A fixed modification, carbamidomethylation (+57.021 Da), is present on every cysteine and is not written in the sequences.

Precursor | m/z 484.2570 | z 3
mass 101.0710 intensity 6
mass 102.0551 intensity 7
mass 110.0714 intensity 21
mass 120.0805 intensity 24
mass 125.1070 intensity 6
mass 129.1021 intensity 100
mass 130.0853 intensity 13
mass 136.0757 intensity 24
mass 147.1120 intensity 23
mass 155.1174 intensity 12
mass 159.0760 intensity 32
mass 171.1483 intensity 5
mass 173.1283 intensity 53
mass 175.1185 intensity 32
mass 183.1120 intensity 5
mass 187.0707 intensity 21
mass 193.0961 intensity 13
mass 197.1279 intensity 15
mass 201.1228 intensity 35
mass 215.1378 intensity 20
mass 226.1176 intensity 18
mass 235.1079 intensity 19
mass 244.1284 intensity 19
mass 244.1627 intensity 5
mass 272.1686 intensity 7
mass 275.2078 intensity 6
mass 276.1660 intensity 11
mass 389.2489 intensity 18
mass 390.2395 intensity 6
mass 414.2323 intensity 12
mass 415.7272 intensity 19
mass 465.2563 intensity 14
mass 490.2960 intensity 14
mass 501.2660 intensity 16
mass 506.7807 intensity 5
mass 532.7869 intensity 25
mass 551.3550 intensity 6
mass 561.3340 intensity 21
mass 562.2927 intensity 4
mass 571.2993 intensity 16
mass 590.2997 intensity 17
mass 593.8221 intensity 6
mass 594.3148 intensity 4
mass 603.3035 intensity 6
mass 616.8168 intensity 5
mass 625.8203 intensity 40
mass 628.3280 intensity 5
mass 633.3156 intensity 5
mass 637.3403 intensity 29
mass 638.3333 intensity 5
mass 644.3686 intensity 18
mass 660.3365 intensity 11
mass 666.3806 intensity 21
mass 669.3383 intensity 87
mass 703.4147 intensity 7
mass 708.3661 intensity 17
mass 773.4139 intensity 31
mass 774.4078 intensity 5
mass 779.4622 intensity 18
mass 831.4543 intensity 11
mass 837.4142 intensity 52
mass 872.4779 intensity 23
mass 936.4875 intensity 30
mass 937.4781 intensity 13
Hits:
1) LSADKVEM(ox)ATLTR - 99%
Formula: C60H107N17O22S
Calculated mass: 1449.7497 Da
Intensity explained: 60%
Backbone bonds with an ion: 12 of 12
Observed mass: 1449.749 Da
Residues whose order the peaks leave open: none
Assignments:
mass 101.0710 intensity 6 id none
mass 102.0551 intensity 7 id imm. E
mass 110.0714 intensity 21 id none
mass 120.0805 intensity 24 id none
mass 125.1070 intensity 6 id none
mass 129.1021 intensity 100 id none
mass 130.0853 intensity 13 id none
mass 136.0757 intensity 24 id none
mass 147.1120 intensity 23 id none
mass 155.1174 intensity 12 id none
mass 159.0760 intensity 32 id SA internal
mass 171.1483 intensity 5 id none
mass 173.1283 intensity 53 id a2
mass 175.1185 intensity 32 id y1
mass 183.1120 intensity 5 id b2-H2O
mass 187.0707 intensity 21 id AD internal
mass 193.0961 intensity 13 id none
mass 197.1279 intensity 15 id TL-H2O internal
mass 201.1228 intensity 35 id b2
mass 215.1378 intensity 20 id TL internal
mass 226.1176 intensity 18 id none
mass 235.1079 intensity 19 id none
mass 244.1284 intensity 19 id DK internal
mass 244.1627 intensity 5 id a3
mass 272.1686 intensity 7 id y5-H2O^2
mass 275.2078 intensity 6 id none
mass 276.1660 intensity 11 id y2
mass 389.2489 intensity 18 id y3
mass 390.2395 intensity 6 id none
mass 414.2323 intensity 12 id ADKV internal
mass 415.7272 intensity 19 id none
mass 465.2563 intensity 14 id none
mass 490.2960 intensity 14 id y4
mass 501.2660 intensity 16 id none
mass 506.7807 intensity 5 id none
mass 532.7869 intensity 25 id y9^2
mass 551.3550 intensity 6 id none
mass 561.3340 intensity 21 id y5
mass 562.2927 intensity 4 id none
mass 571.2993 intensity 16 id none
mass 590.2997 intensity 17 id y10^2
mass 593.8221 intensity 6 id y11-CH4SO^2
mass 594.3148 intensity 4 id none
mass 603.3035 intensity 6 id none
mass 616.8168 intensity 5 id y11-H2O^2
mass 625.8203 intensity 40 id y11^2
mass 628.3280 intensity 5 id none
mass 633.3156 intensity 5 id none
mass 637.3403 intensity 29 id y12-CH4SO^2
mass 638.3333 intensity 5 id none
mass 644.3686 intensity 18 id y6-CH4SO
mass 660.3365 intensity 11 id y12-H2O^2
mass 666.3806 intensity 21 id none
mass 669.3383 intensity 87 id y12^2
mass 703.4147 intensity 7 id none
mass 708.3661 intensity 17 id y6
mass 773.4139 intensity 31 id y7-CH4SO
mass 774.4078 intensity 5 id none
mass 779.4622 intensity 18 id none
mass 831.4543 intensity 11 id none
mass 837.4142 intensity 52 id y7
mass 872.4779 intensity 23 id y8-CH4SO
mass 936.4875 intensity 30 id y8
mass 937.4781 intensity 13 id none

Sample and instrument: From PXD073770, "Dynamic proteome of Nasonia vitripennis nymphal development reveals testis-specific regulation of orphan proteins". Sample source (organism): Nasonia vitripennis. Proteins were digested with trypsin. The instrument used was Q Exactive HF.